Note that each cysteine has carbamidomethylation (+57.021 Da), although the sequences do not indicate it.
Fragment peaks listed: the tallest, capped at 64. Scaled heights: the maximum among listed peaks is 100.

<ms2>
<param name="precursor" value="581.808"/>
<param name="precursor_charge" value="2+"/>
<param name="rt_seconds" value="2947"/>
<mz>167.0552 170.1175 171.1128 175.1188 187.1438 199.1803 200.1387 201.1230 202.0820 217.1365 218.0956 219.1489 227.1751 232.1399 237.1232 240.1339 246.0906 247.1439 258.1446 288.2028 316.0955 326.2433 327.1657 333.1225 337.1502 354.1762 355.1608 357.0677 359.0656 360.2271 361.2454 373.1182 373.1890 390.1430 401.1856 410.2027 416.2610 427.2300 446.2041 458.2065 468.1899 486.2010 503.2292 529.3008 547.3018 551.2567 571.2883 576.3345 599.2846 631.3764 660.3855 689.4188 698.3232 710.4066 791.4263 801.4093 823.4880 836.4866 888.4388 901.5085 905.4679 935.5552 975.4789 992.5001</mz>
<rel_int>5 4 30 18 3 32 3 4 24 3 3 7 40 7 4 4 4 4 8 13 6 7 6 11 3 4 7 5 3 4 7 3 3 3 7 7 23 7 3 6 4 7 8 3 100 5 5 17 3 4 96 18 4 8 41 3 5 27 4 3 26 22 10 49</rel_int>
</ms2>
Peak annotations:
175.1188	y1 +R
288.2028	y2 +L
416.2610	y3 +Q
547.3018	y4 +M
660.3855	y5 +I
791.4263	y6 +M
905.4679	y7 +N
992.5001	y8 +S
171.1128	b2 +GL
258.1446	b3 +S
503.2292	b5 +NM
888.4388	y7-NH3
975.4789	y8-NH3
240.1339	b3-H2O
354.1762	b4-H2O
355.1608	b4-NH3
486.2010	b5-NH3
599.2846	b6-NH3
201.1230	int(LS)
202.0820	int(SN)
218.0956	int(NM-CO)
246.0906	int(NM)
333.1225	int(SNM)
373.1890	int(IMQ)
446.2041	int(LSNM)
Peptide call: GLSNMIMQLR
Estimated confidence: very strong, 99%
Modifications: none
Elemental formula: C48H87N15O14S2
Matched intensity: 61%
Backbone bonds with an ion: 8 of 9
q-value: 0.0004
Stretches of unproven order: G1-L2

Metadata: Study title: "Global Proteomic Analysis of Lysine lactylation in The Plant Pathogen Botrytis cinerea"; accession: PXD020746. Experimental condition: organism: Botrytis cinerea; strain: B05.10; material: mycelium; genotype: wild type; medium: YEPD; extract: anti-lactyllysine enriched tryptic peptides. The peptides come from proteins digested with trypsin. The spectra come from Q Exactive HF, and fragmentation was by HCD.